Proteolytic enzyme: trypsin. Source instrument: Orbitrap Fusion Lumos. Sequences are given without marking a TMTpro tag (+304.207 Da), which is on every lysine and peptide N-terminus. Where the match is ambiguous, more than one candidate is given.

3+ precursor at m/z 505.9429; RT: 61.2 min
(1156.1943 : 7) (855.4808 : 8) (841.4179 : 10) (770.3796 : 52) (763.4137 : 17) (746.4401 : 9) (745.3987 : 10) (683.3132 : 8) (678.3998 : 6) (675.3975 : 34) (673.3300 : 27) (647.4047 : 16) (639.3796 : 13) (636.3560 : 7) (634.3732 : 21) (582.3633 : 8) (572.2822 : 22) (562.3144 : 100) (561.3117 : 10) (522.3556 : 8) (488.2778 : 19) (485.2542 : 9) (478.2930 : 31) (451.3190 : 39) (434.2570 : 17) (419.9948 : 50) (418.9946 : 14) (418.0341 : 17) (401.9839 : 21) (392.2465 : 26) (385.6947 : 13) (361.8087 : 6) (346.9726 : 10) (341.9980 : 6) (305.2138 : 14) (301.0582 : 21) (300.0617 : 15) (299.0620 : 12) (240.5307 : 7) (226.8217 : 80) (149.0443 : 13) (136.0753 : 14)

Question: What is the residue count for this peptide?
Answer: 11 residues.

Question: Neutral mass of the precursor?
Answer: M = (m/z − 1.00728) × 3 = 1514.807 Da.

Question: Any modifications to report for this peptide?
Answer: None.

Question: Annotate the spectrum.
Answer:
485.2542  y3
572.2822  y4
673.3300  y5
770.3796  y6
385.6947  y6²⁺
841.4179  y7
434.2570  b1
562.3144  b3
675.3975  b4
746.4401  b5
647.4047  a4
136.0753  immonium Y
305.2138  cleaved tag

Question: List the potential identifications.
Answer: {"EAGIAPTSFYR": "99%"}

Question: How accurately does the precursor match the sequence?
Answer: Calculated m/z: 505.9424; error: +1.0 ppm.

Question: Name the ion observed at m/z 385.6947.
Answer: Peak m/z 385.6947 -> y6²⁺: the last 6 residues (PTSFYR), charge 2+.